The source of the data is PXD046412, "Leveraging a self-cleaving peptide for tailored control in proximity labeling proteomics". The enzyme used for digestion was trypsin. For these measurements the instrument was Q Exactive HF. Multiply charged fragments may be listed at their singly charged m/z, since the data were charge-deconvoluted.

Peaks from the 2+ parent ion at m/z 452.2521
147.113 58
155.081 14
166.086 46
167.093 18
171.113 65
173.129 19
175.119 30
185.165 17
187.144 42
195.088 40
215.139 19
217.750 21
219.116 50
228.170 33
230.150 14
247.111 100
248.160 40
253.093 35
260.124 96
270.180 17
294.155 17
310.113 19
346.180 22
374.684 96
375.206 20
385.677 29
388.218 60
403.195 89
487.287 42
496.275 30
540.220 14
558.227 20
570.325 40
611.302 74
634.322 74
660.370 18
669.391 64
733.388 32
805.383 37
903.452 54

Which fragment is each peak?
171.113 -> b2; 260.124 -> y3; 270.180 -> b3; 346.180 -> internal-VM[Oxidation]V; 375.206 -> internal-M[Oxidation]VK; 388.218 -> y4; 487.287 -> y5; 570.325 -> y6-CH4SO; 634.322 -> y6; 669.391 -> y7-CH4SO; 733.388 -> y7

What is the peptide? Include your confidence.
1) GLVM[Oxidation]VKPGS (confidence 99%)

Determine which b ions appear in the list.
b2 and b3.

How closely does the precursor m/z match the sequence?
The error is +0.1 ppm relative to the theoretical m/z of 452.2520.